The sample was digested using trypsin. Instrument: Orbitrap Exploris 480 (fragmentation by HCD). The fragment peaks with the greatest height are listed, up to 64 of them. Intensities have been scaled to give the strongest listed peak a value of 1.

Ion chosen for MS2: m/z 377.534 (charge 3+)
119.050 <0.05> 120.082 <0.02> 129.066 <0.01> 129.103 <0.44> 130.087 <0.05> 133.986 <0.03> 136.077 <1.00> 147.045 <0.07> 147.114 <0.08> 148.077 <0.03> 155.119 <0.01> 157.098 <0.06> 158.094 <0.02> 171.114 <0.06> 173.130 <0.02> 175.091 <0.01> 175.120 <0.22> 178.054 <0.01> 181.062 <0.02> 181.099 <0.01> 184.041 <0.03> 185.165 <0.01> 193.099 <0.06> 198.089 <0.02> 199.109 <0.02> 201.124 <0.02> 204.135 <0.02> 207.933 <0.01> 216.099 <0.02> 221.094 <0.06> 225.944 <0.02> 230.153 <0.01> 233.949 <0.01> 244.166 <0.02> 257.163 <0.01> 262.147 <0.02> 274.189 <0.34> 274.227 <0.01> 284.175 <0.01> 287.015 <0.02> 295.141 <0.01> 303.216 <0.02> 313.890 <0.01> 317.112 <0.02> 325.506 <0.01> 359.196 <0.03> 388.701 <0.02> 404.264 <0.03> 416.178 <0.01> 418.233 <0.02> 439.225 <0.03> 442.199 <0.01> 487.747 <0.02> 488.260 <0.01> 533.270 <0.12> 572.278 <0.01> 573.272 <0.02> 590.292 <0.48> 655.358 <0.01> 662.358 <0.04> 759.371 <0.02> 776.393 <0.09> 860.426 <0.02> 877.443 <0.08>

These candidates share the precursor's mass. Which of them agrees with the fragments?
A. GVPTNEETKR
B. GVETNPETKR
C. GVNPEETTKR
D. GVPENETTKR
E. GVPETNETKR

The peptide is GVPTNEETKR (A). Looking at matched b and y ions, we get 9 for A, 5 for B, 5 for C, 7 for D and 7 for E.

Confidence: 99%
Fragment annotation:
175.12  y1
303.22  y2
404.26  y3
776.39  y6
388.70  y6 2+
877.44  y7
439.23  y7 2+
487.75  y8 2+
325.51  y8 3+
157.10  b2
158.09  y1-NH3
759.37  y6-NH3
129.10  a2
359.20  internal ETK
442.20  internal PTNE